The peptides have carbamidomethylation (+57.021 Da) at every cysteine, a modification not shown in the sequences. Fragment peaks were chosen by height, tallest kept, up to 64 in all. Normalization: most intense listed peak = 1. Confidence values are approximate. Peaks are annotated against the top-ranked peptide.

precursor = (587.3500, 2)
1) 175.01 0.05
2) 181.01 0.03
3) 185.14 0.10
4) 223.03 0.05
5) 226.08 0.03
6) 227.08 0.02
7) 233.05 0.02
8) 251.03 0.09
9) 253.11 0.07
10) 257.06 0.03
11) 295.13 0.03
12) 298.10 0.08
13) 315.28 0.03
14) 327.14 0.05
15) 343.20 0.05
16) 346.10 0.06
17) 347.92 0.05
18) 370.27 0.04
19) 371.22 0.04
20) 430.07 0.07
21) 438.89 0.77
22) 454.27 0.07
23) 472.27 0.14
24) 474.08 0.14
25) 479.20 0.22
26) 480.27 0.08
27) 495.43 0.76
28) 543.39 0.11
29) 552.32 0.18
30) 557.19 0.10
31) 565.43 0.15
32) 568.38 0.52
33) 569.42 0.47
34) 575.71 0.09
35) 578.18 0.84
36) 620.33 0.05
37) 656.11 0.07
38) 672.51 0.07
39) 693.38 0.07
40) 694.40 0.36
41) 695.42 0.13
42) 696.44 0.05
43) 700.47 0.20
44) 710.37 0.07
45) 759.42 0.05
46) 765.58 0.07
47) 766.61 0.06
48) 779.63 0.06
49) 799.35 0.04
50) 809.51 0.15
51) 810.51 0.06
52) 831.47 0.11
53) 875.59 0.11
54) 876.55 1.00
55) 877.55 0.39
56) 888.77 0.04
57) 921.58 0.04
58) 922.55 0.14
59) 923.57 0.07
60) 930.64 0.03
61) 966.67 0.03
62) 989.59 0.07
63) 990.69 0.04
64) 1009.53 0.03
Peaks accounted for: 185.14 -> b2 | 298.10 -> b3 | 438.89 -> y8++ | 454.27 -> a5 | 495.43 -> y9++ | 552.32 -> y10++ | 578.18 -> p-H2O++ | 876.55 -> y8 | 877.55 -> y8 isotope | 966.67 -> b9 | 989.59 -> y9 | 990.69 -> y9 isotope
Proposed peptide: AIIPSHLAYGK(+4) 95%
PTMs: a SILAC label on K11 | Explained intensity: 47% | Bonds covered: 4 of 10 | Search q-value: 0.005

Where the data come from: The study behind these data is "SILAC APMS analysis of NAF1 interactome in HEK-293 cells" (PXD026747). The sample comes from Homo sapiens. Experimental condition: strain: Flp-In T-REx 293; material: cells; time: 3 h induction. Protease: trypsin. Source instrument: LTQ Orbitrap Elite. Low-resolution MS/MS; allow 0.5 m/z on fragment masses.